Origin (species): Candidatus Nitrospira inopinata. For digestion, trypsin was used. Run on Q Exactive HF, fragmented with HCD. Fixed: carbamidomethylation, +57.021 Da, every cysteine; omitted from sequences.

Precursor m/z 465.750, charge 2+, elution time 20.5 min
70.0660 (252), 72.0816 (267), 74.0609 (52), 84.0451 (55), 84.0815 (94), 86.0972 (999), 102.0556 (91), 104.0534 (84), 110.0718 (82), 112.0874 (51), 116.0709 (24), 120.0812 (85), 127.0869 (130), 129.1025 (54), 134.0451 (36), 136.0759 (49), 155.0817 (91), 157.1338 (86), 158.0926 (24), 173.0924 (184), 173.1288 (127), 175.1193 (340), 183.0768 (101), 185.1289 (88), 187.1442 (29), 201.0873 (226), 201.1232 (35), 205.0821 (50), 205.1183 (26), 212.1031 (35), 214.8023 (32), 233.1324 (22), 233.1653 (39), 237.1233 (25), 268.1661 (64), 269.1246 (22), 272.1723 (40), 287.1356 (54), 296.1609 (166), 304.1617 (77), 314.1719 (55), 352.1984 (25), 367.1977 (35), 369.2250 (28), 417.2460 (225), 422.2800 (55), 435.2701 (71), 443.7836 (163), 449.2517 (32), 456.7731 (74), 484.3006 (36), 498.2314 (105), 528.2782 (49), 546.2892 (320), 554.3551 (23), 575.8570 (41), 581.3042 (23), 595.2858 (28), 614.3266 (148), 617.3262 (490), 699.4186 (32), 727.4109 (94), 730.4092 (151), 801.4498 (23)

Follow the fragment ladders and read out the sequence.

The precursor sits at m/z 465.750 with charge 2+, so the neutral mass is 929.485 Da.

Series: y; read from: C-terminus; start: water plus a proton (19.018):
y1 175.1193: +156.1015 = R
y2 304.1617: +129.0424 = E
y3 417.2460: +113.0843 = L/I
y4 546.2892: +129.0432 = E
y5 617.3262: +71.0370 = A
y6 730.4092: +113.0830 = L/I
y7 801.4498: +71.0406 = A
Whole peptide (MH+) minus the last y ion: 129.04 = E

Start at 1.007 (a proton) and follow the b series from the N-terminus:
b2 201.0873: +200.0800 = perhaps A + E (order unknown)
b3 314.1719: +113.0846 = L/I

Peptide match EALAEIER; calc. mass 929.482 Da. The steps do not tell L from I, so the letters chosen there are not shown by the ladders.

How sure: firm
Peak labels:
175.1193	y1 +R
304.1617	y2 +E
417.2460	y3 +I
546.2892	y4 +E
617.3262	y5 +A
730.4092	y6 +L
801.4498	y7 +A
201.0873	b2 +EA
314.1719	b3 +L
158.0926	y1-NH3
287.1356	y2-NH3
528.2782	y4-H2O
183.0768	b2-H2O
296.1609	b3-H2O
367.1977	b4-H2O
102.0556	a1
173.0924	a2
157.1338	AL-CO internal
185.1289	AL internal
84.0451	Imm-E-H2O
86.0972	Imm-L/I
112.0874	Imm-R-NH3